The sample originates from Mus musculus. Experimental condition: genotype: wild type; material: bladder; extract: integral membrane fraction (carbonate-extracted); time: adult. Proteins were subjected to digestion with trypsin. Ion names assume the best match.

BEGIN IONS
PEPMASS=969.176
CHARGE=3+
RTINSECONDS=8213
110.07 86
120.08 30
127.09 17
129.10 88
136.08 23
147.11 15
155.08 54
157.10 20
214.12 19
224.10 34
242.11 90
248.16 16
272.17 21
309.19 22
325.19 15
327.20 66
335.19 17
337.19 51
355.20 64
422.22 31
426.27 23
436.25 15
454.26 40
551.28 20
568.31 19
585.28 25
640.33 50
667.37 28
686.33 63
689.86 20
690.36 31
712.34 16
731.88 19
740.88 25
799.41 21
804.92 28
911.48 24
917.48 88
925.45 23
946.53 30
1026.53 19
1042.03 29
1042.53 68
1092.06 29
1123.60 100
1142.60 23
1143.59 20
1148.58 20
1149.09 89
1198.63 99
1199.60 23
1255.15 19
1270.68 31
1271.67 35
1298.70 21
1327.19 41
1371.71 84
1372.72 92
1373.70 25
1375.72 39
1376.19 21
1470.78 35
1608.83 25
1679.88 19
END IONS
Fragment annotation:
147.11: y1
248.16: y2
335.19: y3
422.22: y4
585.28: y5
686.33: y6
799.41: y7
1123.60: y10
1270.68: y11
1371.71: y12
1470.78: y13
1042.03: y19²⁺
1148.58: y21²⁺
157.10: b2
129.10: a2
224.10: internal PGS-H2O
242.11: internal PGS
325.19: internal PNL
327.20: internal IVN
355.20: internal PGSI
426.27: internal IVNV
454.26: internal PGSIV
568.31: internal PGSIVN
110.07: Imm-H
120.08: Imm-F
136.08: Imm-Y
1042.53: y19²⁺ 13C
1271.67: y11 13C
1372.72: y12 13C
Likeliest peptide: GVPGSIVNVSSMVAHVTFPNLITYSSTK, 99%
Modifications: none
Theoretical neutral mass: 2904.5055 Da
Cleavages seen: 14 of 27
Residues the ladder does not order: G1-V2, P3-V7, N8-V9, S10-H15, P19-L21